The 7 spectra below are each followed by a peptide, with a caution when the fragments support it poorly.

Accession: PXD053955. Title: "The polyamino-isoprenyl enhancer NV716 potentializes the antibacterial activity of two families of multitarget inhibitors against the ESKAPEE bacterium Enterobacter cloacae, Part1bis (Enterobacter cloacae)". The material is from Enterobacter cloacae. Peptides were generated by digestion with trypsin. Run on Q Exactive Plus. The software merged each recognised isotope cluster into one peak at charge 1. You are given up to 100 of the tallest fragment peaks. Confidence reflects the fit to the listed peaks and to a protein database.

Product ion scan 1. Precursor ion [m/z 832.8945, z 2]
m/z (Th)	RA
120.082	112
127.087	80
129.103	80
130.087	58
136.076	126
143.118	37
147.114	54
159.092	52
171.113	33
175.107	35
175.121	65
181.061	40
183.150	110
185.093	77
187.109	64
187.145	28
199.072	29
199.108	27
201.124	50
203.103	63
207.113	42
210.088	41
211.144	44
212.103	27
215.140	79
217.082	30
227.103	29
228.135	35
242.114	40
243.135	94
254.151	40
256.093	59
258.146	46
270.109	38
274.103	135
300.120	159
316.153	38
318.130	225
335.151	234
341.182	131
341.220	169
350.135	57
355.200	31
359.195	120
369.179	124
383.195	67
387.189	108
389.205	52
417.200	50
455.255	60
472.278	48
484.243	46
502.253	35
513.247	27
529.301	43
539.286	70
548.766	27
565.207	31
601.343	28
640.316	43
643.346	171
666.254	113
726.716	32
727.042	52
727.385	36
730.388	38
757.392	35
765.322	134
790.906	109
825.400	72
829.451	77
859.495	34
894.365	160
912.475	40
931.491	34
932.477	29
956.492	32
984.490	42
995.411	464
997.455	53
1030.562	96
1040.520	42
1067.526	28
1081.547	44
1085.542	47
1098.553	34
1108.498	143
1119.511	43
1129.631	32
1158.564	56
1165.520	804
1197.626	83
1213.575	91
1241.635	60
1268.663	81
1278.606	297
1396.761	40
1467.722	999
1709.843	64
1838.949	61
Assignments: 175.12 is y1 +R, 335.15 is y2 +C[Carbamidomethyl], 565.21 is y4 +S[Formyl]D, 666.25 is y5 +T, 765.32 is y6 +V, 894.37 is y7 +E, 995.41 is y8 +T, 1108.50 is y9 +L, 1165.52 is y10 +G, 1278.61 is y11 +L, 217.08 is b2 +ES, 274.10 is b3 +G, 387.19 is b4 +L, 199.07 is b2-H2O, 256.09 is b3-H2O, 369.18 is b4-H2O, 539.29 is b6-H2O, 359.20 is a4, 258.15 is internal SGL, 316.15 is internal VTS[Formyl], 341.22 is internal GLLG
Match: ESGLLGLTEVTS[Formyl]DC[Carbamidomethyl]R
Reliability: 85%

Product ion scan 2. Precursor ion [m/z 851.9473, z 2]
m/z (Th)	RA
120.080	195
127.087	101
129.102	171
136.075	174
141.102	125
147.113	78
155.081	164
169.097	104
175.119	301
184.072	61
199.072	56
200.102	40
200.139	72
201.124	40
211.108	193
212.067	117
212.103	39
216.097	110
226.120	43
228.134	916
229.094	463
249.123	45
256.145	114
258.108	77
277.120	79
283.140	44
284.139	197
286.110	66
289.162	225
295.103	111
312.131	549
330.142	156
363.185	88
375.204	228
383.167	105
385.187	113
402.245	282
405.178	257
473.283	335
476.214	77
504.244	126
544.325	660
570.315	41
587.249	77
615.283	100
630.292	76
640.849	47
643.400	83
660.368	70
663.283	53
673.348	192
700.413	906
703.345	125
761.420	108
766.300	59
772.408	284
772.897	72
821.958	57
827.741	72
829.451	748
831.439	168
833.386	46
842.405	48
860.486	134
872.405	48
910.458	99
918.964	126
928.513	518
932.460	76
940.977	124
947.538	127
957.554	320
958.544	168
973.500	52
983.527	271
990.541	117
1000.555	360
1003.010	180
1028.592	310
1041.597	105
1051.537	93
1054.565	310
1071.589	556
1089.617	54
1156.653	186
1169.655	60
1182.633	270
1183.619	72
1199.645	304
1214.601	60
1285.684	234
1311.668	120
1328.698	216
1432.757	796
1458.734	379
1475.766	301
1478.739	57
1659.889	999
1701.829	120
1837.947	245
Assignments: 175.12 is y1 +R, 289.16 is y2 +N, 402.25 is y3 +L, 473.28 is y4 +A, 544.33 is y5 +A, 643.40 is y6 +V, 700.41 is y7 +G, 829.45 is y8 +E, 1000.56 is y9 +K[Carbamyl], 1071.59 is y10 +A, 1199.65 is y11 +Q, 1328.70 is y12 +E, 1475.77 is y13 +F, 228.13 is b2 +VQ, 375.20 is b3 +F, 504.24 is b4 +E, 703.35 is b6 +QA, 983.53 is y9-NH3, 1054.57 is y10-NH3, 1182.63 is y11-NH3, 1311.67 is y12-NH3, 1458.73 is y13-NH3, 211.11 is b2-NH3, 615.28 is b5-NH3, 200.14 is a2, 200.10 is internal QA, 249.12 is internal FE-CO, 258.11 is internal EQ, 277.12 is internal FE, 405.18 is internal QFE, 476.21 is internal FEQA, 120.08 is F immonium
Match: VQFEQAK[Carbamyl]EGVAALNR
Reliability: 90%

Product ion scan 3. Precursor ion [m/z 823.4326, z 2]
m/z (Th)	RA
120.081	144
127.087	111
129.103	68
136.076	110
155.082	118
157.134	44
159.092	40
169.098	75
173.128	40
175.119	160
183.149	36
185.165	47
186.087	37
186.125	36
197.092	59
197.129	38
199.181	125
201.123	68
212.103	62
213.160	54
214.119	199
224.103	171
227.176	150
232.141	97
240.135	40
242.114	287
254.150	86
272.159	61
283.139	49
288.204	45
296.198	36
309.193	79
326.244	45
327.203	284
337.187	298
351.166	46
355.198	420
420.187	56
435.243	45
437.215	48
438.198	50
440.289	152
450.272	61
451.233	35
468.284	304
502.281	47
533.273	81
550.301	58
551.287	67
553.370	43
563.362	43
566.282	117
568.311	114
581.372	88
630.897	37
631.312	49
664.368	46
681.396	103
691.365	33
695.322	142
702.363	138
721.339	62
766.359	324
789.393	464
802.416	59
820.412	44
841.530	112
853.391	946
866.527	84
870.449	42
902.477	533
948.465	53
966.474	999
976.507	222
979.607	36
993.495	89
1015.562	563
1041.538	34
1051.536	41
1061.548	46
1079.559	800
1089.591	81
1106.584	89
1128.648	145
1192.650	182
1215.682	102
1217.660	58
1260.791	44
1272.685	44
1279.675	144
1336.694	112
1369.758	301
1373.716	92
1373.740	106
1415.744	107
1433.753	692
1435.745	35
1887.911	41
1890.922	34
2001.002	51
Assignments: no ion series assigned
Match: unknown

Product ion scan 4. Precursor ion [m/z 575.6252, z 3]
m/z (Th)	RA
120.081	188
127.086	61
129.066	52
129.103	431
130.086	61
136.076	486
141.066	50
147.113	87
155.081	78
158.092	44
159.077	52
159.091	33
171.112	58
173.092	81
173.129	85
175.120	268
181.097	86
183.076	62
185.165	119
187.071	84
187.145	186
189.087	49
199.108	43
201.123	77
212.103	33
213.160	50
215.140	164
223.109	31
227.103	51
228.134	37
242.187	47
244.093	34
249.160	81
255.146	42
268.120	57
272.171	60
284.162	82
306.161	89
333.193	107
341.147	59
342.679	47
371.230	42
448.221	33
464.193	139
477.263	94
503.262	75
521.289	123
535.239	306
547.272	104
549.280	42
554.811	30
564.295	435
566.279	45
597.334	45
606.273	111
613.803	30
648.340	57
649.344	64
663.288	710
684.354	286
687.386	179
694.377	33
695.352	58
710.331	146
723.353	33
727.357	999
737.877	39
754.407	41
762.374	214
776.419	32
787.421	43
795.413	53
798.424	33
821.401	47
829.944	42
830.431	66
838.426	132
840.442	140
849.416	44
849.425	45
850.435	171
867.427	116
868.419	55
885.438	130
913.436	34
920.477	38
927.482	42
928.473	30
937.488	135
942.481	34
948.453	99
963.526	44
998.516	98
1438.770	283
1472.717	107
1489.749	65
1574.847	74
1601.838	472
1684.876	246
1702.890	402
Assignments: 175.12 is y1 +R, 306.16 is y2 +M, 477.26 is y3 +K[Carbamyl], 564.30 is y4 +S, 727.36 is y5 +Y, 840.44 is y6 +I, 927.48 is y7 +S, 242.19 is b2 +LK, 371.23 is b3 +E, 885.44 is b8, 998.52 is b9 +I, 158.09 is y1-NH3, 547.27 is y4-NH3, 710.33 is y5-NH3, 867.43 is b8-H2O, 341.15 is internal PEN, 136.08 is Y immonium
Match: LKEPENSSIYSK[Carbamyl]MR
Reliability: 90%

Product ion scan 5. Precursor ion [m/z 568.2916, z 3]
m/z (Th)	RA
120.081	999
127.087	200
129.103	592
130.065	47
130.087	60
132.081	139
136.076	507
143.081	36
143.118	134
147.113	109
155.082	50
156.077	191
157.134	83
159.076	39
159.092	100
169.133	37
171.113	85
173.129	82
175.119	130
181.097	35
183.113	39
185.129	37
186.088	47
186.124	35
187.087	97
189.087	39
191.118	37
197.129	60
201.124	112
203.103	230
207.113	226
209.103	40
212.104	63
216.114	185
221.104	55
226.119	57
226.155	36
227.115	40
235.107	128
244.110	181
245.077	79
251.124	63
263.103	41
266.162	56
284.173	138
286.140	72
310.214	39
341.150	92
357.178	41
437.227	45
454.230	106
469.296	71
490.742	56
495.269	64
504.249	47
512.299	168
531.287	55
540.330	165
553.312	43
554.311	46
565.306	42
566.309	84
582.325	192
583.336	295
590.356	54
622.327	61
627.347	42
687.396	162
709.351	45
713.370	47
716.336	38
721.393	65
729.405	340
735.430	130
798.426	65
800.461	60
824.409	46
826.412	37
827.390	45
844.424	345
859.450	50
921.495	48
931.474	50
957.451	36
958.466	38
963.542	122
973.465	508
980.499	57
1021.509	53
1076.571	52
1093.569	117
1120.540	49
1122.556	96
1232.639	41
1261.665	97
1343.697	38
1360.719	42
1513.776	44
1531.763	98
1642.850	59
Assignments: 147.11 is y1 +K, 284.17 is y2 +H, 512.30 is y4 +GK[Carbamyl], 583.34 is y5 +A, 859.45 is y7 +EF, 226.16 is b2 +KP, 582.33 is b5 +QDL, 729.41 is b6 +F, 844.42 is b7 +D, 973.47 is b8 +E, 1120.54 is b9 +F, 129.10 is y1-H2O, 130.09 is y1-NH3, 266.16 is y2-H2O, 495.27 is y4-NH3, 566.31 is y5-NH3, 713.37 is y6-NH3, 957.45 is y8-NH3, 226.12 is b4-H2O 2+, 565.31 is b5-NH3, 826.41 is b7-H2O, 827.39 is b7-NH3, 341.15 is internal PQD, 357.18 is internal QDL, 437.23 is internal AGK[Carbamyl]H, 454.23 is internal PQDL, 504.25 is internal QDLF, 120.08 is F immonium
Match: KPQDLFDEFAGK[Carbamyl]HK
Reliability: 90%

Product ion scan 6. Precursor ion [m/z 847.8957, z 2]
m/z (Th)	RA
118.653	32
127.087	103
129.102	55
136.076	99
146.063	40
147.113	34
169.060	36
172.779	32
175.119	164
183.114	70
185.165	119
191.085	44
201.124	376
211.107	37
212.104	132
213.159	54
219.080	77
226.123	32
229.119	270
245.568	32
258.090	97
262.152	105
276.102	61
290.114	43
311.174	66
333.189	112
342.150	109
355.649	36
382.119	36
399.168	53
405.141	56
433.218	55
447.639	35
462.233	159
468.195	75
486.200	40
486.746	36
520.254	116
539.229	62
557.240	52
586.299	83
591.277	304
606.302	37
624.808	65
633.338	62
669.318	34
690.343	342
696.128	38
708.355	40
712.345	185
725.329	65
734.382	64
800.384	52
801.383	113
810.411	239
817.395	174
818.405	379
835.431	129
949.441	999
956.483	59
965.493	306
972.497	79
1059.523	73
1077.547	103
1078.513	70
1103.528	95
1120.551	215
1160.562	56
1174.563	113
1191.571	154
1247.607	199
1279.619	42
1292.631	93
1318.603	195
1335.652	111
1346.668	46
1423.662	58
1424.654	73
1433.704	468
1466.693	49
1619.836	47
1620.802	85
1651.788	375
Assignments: 175.12 is y1 +R, 262.15 is y2 +S, 333.19 is y3 +A, 462.23 is y4 +E, 591.28 is y5 +E, 690.34 is y6 +V, 818.41 is y7 +Q, 949.44 is y8 +M, 1120.55 is y9 +K[Carbamyl], 1191.57 is y10 +A, 1335.65 is y12 +GS, 1466.69 is y13 +M, 229.12 is b2 +EV, 800.38 is y7-H2O, 801.38 is y7-NH3, 1103.53 is y9-NH3, 1174.56 is y10-NH3, 1318.60 is y12-NH3, 725.33 is y13-NH3 2+, 211.11 is b2-H2O, 342.15 is b3-H2O, 399.17 is b4-H2O, 486.20 is b5-H2O, 557.24 is b6-H2O, 201.12 is a2, 258.09 is internal MGS-H2O, 276.10 is internal MGS
Match: EVMGSAK[Carbamyl]MQVEEASR
Reliability: 90%

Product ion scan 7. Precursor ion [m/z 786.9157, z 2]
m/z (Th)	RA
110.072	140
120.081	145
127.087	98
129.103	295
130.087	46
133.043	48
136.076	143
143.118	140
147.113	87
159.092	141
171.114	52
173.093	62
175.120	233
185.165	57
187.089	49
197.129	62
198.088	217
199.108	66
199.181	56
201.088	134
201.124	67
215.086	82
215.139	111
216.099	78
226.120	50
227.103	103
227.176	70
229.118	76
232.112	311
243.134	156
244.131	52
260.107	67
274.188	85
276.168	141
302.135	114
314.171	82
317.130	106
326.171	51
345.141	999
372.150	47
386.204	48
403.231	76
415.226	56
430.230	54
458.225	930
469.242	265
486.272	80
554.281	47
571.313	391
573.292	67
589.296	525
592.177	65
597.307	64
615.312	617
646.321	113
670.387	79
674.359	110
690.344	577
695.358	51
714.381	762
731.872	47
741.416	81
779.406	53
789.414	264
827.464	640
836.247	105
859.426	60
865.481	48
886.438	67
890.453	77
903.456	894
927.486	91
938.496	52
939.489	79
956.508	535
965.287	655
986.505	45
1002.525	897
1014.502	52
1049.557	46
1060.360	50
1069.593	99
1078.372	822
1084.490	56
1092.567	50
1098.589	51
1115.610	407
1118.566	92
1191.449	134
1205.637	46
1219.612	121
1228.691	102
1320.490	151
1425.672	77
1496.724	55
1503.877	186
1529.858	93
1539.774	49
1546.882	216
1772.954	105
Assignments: 175.12 is y1 +R, 276.17 is y2 +T, 589.30 is y5 +PSE, 690.34 is y6 +T, 789.41 is y7 +V, 903.46 is y8 +N, 1002.53 is y9 +V, 1115.61 is y10 +L, 1228.69 is y11 +L, 216.10 is b2 +[Carbamyl]-TA, 345.14 is b3 +E, 458.23 is b4 +L, 571.31 is b5 +L, 386.20 is y7-H2O 2+, 886.44 is y8-NH3, 1098.59 is y10-NH3, 198.09 is b2-H2O, 865.48 is b8-H2O, 430.23 is a4, 314.17 is internal AEL
Match: [Carbamyl]-TAELLVNVTPSETR
Reliability: 90%